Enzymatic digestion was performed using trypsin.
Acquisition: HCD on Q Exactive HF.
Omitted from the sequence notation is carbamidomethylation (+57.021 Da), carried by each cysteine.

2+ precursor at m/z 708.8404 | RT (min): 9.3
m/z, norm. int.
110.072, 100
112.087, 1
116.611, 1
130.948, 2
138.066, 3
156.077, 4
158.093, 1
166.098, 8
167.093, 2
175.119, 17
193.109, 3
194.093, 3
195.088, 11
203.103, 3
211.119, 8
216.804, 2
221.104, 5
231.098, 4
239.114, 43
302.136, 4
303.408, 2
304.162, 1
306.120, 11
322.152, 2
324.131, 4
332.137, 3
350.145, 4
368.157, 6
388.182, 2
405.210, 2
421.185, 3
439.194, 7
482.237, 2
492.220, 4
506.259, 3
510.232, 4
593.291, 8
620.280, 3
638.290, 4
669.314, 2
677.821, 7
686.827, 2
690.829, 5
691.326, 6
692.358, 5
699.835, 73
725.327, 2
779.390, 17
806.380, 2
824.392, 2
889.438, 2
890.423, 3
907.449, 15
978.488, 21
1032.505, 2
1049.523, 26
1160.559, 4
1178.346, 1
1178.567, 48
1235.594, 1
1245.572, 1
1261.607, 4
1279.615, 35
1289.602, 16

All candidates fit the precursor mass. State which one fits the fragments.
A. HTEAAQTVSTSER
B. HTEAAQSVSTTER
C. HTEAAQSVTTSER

Option B.

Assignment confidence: 0.99
Identified fragments:
  110.072 imm. H
  699.835 precursor-H2O++
  1178.567 y11
  239.114 b2
  1279.615 y12
  1049.523 y10
  978.488 y9
  175.119 y1
  779.390 y7
  907.449 y8
  211.119 a2
  593.291 y5
  439.194 b4
  368.157 b3
  692.358 y6
  221.104 b2-H2O
  1261.607 y12-H2O
  1160.559 y11-H2O
  350.145 b3-H2O
  231.098 internal-TE
  492.220 b5-H2O
  510.232 b5
  302.136 internal-TEA
  638.290 b6
  421.185 b4-H2O
  506.259 y4
  890.423 y8-NH3
  620.280 b6-H2O
  203.103 internal-TT
  482.237 a5
  405.210 y3
  889.438 y8-H2O
  824.392 b8
  388.182 y3-NH3
  1032.505 y10-NH3
  806.380 b8-H2O
  725.327 b7
  158.093 y1-NH3
  304.162 y2
  112.087 imm. R-NH3